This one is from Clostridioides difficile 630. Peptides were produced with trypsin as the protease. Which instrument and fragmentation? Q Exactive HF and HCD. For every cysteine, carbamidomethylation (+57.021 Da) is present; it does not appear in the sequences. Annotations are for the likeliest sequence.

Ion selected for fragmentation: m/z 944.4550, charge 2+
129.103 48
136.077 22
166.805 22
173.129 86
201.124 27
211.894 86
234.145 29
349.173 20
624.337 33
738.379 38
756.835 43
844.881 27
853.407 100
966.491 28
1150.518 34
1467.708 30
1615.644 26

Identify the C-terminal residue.
Lysine [K].

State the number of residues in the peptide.
Residues: 16.

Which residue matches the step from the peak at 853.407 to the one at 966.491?
Gap 113.084: leucine or isoleucine (L/I), residue mass 113.084.

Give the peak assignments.
y2 234.145, y3 349.173, y5 624.337, y6 738.379, y7 853.407, y8 966.491, y12 1467.708, b2 201.124, y1-H2O 129.103, a2 173.129, Y immonium 136.077

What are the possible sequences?
1. SLGYDEEKIN(+0.98)NFKDSK, probability 90%
2. SLGYDEEKINN(+0.98)FKDSK, probability 5%
The fragments leave the site open.